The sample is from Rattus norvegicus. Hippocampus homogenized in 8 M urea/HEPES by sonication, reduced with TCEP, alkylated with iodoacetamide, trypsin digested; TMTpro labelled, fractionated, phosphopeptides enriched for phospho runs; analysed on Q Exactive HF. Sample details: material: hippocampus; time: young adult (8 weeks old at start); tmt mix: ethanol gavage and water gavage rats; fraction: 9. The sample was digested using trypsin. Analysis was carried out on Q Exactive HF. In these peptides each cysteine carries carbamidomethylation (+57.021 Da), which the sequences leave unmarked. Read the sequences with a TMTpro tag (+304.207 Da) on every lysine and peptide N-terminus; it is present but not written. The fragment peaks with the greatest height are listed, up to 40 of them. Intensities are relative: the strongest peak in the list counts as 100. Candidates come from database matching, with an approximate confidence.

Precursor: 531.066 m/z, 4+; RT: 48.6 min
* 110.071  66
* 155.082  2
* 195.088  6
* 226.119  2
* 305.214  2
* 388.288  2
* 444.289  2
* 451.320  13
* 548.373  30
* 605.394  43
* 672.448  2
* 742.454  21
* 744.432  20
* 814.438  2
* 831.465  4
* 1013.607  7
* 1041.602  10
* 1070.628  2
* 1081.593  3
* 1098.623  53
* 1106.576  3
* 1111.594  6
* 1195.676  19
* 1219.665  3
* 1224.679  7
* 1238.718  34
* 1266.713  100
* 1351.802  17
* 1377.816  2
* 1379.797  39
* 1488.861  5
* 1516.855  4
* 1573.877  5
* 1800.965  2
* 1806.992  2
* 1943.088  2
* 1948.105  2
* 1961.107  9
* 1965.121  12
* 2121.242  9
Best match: RPADSPLGPALHGPK - very strong
Modified residues: only the fixed ones | Elemental formula: C83[13C]14H159N23[15N]4O25 | Calculated mass: 2120.2352 Da | Bond coverage: 10 of 14 | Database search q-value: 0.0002 | Neutral mass: 2120.235 Da | Order not shown by the fragments: R1-D4, P6-L7
What each peak is:
* 110.071  66 "immonium H"
* 155.082  2 "internal-GP"
* 195.088  6 "internal-HG"
* 226.119  2 "internal-GPA"
* 305.214  2 "whole tag"
* 388.288  2 "?"
* 444.289  2 "?"
* 451.320  13 "y1"
* 548.373  30 "y2"
* 605.394  43 "y3"
* 672.448  2 "?"
* 742.454  21 "y4"
* 744.432  20 "b4"
* 814.438  2 "b5-NH3"
* 831.465  4 "b5"
* 1013.607  7 "a7"
* 1041.602  10 "b7"
* 1070.628  2 "a8"
* 1081.593  3 "b8-NH3"
* 1098.623  53 "b8"
* 1106.576  3 "?"
* 1111.594  6 "?"
* 1195.676  19 "b9"
* 1219.665  3 "?"
* 1224.679  7 "?"
* 1238.718  34 "a10"
* 1266.713  100 "b10"
* 1351.802  17 "a11"
* 1377.816  2 "y11"
* 1379.797  39 "b11"
* 1488.861  5 "a12"
* 1516.855  4 "b12"
* 1573.877  5 "b13"
* 1800.965  2 "?"
* 1806.992  2 "?"
* 1943.088  2 "?"
* 1948.105  2 "?"
* 1961.107  9 "?"
* 1965.121  12 "?"
* 2121.242  9 "precursor"